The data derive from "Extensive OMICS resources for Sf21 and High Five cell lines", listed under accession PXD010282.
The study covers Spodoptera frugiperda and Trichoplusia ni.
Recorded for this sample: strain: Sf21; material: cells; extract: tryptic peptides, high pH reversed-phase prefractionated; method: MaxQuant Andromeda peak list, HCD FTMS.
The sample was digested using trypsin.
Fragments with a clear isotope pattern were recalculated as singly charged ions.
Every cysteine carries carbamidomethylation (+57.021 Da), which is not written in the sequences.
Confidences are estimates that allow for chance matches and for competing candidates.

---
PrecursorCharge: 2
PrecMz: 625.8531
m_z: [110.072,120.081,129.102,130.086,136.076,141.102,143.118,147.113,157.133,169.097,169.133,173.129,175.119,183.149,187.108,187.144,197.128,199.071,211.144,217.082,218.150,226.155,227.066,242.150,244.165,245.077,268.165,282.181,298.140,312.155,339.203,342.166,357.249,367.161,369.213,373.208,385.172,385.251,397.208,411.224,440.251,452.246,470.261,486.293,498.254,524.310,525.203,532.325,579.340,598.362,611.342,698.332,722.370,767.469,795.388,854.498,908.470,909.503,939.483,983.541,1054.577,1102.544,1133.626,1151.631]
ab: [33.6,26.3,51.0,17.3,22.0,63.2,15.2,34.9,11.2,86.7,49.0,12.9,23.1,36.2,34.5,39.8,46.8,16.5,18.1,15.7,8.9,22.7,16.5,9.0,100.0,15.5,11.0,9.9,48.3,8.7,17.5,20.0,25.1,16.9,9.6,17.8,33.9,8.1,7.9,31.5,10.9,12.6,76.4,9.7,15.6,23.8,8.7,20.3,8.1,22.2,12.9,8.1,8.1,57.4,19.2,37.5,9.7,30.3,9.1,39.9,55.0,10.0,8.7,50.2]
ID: VPAESPALELPK [firm]
Modified residues: none
Intensity explained: 47%
Cleavages seen: 9 of 11
Stretches of unproven order: P6-L8
Assignments: 129.10 [y1-H2O], 130.09 [y1-NH3], 147.11 [y1], 169.13 [a2], 197.13 [b2], 226.16 [y2-H2O], 244.17 [y2], 268.17 [b3], 282.18 [int. PAL], 298.14 [int. PAE], 357.25 [y3], 369.21 [a4], 385.17 [int. PAES], 397.21 [b4], 411.22 [int. PALE], 486.29 [y4], 524.31 [int. PALEL], 767.47 [y7], 854.50 [y8], 983.54 [y9], 1054.58 [y10], 1133.63 [y11-H2O], 1151.63 [y11]